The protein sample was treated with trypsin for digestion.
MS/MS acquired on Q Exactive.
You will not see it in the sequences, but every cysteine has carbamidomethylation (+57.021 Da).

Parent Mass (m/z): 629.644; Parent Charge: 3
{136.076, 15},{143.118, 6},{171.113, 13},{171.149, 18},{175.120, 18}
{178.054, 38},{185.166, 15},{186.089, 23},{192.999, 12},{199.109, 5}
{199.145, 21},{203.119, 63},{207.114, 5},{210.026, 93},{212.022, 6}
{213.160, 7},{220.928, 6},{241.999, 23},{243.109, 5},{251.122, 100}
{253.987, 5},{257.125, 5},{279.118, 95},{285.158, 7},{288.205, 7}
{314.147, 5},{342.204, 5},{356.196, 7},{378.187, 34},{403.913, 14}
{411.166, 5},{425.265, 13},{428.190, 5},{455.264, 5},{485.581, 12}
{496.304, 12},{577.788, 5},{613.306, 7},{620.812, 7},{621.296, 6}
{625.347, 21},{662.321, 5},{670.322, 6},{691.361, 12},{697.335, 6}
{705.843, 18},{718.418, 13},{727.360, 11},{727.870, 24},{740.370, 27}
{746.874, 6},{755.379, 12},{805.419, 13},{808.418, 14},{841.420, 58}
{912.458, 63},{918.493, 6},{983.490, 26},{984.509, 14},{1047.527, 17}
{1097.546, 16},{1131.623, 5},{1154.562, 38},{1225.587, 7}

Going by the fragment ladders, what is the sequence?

Neutral mass 1885.910 Da (precursor m/z 629.644, 3+).

y ladder from the C-terminus, baseline water + proton = 19.018:
y1 175.120: +156.102 = R
y2 288.205: +113.085 = L/I
y3 425.265: +137.060 = H
y4 496.304: +71.039 = A
y5 625.347: +129.043 = E
y6 740.370: +115.023 = D
y7 841.420: +101.050 = T
y8 912.458: +71.038 = A
y9 983.490: +71.032 = A
y10 1097.546: +114.056 = N
y11 1154.562: +57.016 = G
y12 1225.587: +71.025 = A
What remains between the final y ion and the whole peptide (MH+)? 661.33 = a gap that this step does not resolve

b ions: N-terminus first, starting mass one proton (1.007):
b2 279.118: +278.111 = possibly F + M (order not shown)
b3 378.187: +99.069 = V

Across the two ladders, b 378.187 to the complement of y 1225.587: 284.15 = possibly Q + R (order not shown)

That gives [278.111 Da]V[284.15 Da]AGNAATDEAHLR; these steps do not settle the rest. Read L as L or I.

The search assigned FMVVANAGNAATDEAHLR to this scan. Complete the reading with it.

Gap 278.111 -> FM (278.109)
Gap 284.15 -> VAN (284.148)
Its calculated mass is 1885.910 Da, and the precursor gives 1885.910.

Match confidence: confident, 99%
Matched peaks: [(143.118, "internal VA-CO"), (171.113, "internal VA"), (171.149, "internal VV-CO"), (175.120, "y1+"), (186.089, "internal AN"), (199.145, "internal VV"), (243.109, "internal NAG"), (251.122, "a2+"), (257.125, "internal ANA"), (279.118, "b2+"), (285.158, "internal VAN"), (288.205, "y2+"), (314.147, "internal ANAG"), (356.196, "internal VANA"), (378.187, "b3+"), (425.265, "y3+"), (496.304, "y4+"), (577.788, "y11++"), (613.306, "y12++"), (625.347, "y5+"), (670.322, "y13++"), (697.335, "y14-NH3++"), (705.843, "y14++"), (740.370, "y6+"), (746.874, "y15-NH3++"), (755.379, "y15++"), (841.420, "y7+"), (912.458, "y8+"), (983.490, "y9+"), (1097.546, "y10+"), (1154.562, "y11+"), (1225.587, "y12+")]